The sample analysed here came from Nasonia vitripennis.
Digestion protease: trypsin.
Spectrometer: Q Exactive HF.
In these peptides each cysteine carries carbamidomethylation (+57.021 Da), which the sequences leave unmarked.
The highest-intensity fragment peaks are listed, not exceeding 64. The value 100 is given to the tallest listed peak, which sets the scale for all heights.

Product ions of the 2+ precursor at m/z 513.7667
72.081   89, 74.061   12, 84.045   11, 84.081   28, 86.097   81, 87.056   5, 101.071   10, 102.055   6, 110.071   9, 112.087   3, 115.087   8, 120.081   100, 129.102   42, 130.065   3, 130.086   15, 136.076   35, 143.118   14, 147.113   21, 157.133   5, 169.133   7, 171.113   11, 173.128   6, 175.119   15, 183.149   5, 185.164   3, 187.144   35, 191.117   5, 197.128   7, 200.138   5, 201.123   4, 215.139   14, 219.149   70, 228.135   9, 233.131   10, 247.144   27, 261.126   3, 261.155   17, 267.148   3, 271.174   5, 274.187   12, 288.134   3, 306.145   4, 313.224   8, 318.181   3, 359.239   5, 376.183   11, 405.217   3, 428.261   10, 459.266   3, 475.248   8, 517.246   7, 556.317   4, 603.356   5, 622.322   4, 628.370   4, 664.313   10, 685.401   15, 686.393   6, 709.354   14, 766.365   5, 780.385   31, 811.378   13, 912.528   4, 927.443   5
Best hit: VFASFVDNK
Certainty: 0.99
Calculated monoisotopic mass: 1025.5182 Da
Precursor mass error: +0.6 ppm
Matched intensity: 53%
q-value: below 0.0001
Assigned peaks:
* 120.081 = imm. F
* 72.081 = imm. V
* 219.149 = a2
* 129.102 = y1-H2O
* 780.385 = y7
* 84.081 = imm. K-NH3
* 247.144 = b2
* 147.113 = y1
* 261.155 = y2
* 130.086 = y1-NH3
* 709.354 = y6
* 376.183 = y3
* 475.248 = y4
* 87.056 = imm. N
* 927.443 = y8
* 766.365 = b7
* 306.145 = FAS internal
* 622.322 = y5
* 288.134 = FAS-H2O internal
* 318.181 = b3
* 405.217 = b4